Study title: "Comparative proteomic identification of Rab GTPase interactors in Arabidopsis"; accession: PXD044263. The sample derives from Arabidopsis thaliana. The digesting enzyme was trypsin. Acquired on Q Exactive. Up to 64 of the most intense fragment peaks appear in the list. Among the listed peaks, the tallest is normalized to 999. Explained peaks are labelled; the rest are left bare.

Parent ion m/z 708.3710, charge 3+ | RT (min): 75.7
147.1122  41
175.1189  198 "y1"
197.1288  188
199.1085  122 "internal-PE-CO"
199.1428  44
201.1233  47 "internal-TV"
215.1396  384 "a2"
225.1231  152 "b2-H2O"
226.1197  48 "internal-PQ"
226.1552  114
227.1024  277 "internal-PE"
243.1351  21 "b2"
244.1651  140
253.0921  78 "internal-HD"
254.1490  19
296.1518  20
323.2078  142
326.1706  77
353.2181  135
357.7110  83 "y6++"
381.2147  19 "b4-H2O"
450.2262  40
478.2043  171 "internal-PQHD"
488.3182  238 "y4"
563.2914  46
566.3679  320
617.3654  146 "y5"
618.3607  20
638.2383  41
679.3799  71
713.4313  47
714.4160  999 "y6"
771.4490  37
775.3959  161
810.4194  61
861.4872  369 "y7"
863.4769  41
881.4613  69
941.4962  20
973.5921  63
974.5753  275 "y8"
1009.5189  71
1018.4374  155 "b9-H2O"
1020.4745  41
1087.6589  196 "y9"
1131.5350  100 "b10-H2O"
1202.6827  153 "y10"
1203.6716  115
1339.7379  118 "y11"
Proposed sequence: ELGVC[+57.0215]PQHDILFPELTVR
Match probability: 99%
Monoisotopic mass: 2122.0881 Da | Share of listed intensity explained: 67% | Bonds covered: 10 of 17